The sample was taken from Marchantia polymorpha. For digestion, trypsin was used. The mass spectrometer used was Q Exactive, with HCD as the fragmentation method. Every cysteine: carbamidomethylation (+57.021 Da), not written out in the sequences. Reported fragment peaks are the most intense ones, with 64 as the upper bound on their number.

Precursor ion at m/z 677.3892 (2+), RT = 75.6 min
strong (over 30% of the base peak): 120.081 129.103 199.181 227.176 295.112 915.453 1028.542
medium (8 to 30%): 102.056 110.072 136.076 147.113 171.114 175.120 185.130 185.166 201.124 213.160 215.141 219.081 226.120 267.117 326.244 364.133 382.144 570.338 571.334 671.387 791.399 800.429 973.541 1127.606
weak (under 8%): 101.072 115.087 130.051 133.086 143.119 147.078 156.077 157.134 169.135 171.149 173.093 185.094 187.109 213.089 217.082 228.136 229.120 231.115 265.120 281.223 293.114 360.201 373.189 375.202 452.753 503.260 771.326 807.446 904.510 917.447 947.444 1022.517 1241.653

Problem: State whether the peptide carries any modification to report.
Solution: No, none to report.

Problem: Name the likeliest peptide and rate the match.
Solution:
1) ILVLDETPIGQR, probability 0.99

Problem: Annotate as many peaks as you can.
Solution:
227.176 b2
199.181 a2
915.453 y8
1028.542 y9
326.244 b3
185.166 LV-CO internal
570.338 y5
1127.606 y10
213.160 LV internal
175.120 y1
800.429 y7
671.387 y6
102.056 immonium E
201.124 LD-CO internal
171.114 IG internal
101.072 immonium Q
360.201 y3
229.120 LD internal
143.119 IG-CO internal